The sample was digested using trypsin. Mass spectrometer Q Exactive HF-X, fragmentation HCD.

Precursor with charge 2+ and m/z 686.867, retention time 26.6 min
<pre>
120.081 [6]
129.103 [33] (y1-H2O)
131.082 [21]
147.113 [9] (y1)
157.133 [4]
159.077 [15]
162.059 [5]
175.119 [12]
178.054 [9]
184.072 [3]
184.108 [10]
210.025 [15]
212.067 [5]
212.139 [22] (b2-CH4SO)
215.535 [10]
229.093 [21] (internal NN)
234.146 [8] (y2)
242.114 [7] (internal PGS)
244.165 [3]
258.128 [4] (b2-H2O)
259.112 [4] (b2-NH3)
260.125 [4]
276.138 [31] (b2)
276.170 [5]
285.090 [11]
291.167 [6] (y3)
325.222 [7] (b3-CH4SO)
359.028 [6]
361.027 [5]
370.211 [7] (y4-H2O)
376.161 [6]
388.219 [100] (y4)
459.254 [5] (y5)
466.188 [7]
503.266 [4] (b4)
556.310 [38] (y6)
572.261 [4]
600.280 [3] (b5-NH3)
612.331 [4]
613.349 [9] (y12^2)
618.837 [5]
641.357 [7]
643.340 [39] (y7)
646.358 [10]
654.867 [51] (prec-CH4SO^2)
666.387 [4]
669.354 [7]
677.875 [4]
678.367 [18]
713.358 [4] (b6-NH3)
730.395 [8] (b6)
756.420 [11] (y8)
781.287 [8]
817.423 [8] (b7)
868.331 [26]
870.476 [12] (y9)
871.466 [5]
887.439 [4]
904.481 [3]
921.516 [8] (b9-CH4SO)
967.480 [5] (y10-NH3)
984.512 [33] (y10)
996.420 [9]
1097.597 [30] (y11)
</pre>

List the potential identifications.
M[+15.9949]KLNNLSPAPGSK
Certainty: firm, 99%

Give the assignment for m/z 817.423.
m/z 817.423 is labelled b7, which refers to the first 7 residues (MKLNNLS), charge 1+.

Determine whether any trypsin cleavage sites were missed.
The chain stayed uncut after K2, which makes 1.

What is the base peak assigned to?
The m/z 388.219 peak is y4, meaning the last 4 residues (PGSK), charge 1+.